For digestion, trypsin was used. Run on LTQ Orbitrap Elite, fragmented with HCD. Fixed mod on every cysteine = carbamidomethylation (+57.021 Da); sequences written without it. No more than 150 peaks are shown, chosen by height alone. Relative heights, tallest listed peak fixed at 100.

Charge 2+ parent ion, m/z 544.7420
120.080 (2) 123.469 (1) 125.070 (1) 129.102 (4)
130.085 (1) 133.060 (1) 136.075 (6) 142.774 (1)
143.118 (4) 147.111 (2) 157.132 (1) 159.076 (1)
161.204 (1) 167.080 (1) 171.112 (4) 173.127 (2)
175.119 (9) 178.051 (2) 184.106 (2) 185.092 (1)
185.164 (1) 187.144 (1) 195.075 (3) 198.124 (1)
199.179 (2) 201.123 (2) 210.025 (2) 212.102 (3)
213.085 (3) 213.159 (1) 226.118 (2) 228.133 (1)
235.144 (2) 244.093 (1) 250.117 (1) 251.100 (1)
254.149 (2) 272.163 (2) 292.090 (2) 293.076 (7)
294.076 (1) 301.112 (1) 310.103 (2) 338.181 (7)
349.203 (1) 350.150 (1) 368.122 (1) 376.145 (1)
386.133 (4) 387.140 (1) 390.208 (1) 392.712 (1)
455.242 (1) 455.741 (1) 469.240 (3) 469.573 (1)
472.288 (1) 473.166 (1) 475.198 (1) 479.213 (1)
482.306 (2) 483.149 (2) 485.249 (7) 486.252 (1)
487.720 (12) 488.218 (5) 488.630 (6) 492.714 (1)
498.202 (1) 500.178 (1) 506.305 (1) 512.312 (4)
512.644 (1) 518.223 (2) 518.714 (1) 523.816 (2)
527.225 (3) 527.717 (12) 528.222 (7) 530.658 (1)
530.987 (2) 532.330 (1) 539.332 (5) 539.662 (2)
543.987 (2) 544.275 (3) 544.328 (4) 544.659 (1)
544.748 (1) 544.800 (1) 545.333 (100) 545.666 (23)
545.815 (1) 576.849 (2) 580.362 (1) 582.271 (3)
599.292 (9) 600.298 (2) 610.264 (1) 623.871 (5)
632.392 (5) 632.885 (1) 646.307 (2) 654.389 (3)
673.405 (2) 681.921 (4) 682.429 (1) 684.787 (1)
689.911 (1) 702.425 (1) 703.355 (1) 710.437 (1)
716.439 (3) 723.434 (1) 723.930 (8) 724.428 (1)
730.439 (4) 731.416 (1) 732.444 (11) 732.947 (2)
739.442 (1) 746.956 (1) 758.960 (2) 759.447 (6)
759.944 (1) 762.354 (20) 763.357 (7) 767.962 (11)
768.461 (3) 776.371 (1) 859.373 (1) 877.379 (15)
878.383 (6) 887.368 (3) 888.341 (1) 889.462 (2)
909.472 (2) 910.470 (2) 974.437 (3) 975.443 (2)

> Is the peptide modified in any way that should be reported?
No.

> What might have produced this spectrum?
{"NPDYNFYR": "secure, 99%"}

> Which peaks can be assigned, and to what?
120.08 -> immonium F, 136.08 -> immonium Y, 175.12 -> y1+, 184.11 -> a2+, 195.08 -> b2-NH3+, 212.10 -> b2+, 310.10 -> b3-NH3+, 338.18 -> y2+, 473.17 -> b4-NH3+, 485.25 -> y3+, 486.25 -> y3+ M+1, 487.72 -> y7++, 488.22 -> y7++ M+1, 582.27 -> y4-NH3+, 599.29 -> y4+, 600.30 -> y4+ M+1, 762.35 -> y5+, 763.36 -> y5+ M+1, 859.37 -> y6-H2O+, 877.38 -> y6+, 878.38 -> y6+ M+1, 974.44 -> y7+, 975.44 -> y7+ M+1

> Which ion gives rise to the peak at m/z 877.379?
At m/z 877.379 the ion is y6+, which denotes the last 6 residues (DYNFYR), charge 1+.

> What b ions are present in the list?
b2.